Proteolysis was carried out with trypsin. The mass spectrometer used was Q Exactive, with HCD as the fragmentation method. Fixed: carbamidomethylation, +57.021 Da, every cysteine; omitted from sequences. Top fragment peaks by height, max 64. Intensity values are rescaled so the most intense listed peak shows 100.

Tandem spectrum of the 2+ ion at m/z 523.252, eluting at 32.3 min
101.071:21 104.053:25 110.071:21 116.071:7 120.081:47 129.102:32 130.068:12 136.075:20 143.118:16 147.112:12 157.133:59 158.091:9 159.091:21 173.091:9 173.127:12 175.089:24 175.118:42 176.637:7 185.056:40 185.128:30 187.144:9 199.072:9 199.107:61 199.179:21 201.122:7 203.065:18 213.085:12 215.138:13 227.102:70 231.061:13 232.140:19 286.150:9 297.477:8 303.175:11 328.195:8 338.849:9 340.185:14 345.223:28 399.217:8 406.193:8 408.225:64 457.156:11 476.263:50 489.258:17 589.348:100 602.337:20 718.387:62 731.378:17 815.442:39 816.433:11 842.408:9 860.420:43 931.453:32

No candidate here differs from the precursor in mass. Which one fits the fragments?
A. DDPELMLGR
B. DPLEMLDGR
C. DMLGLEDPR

Candidate A: DDPELMLGR.

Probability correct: 99%
Fragment matches:
104.053  M immonium
158.091  y1-NH3+
175.118  y1+
203.065  a2+
231.061  b2+
232.140  y2+
328.195  y3-NH3+
340.185  int. PEL
345.223  y3+
399.217  y7-H2O++
408.225  y7++
457.156  b4+
476.263  y4+
589.348  y5+
718.387  y6+
815.442  y7+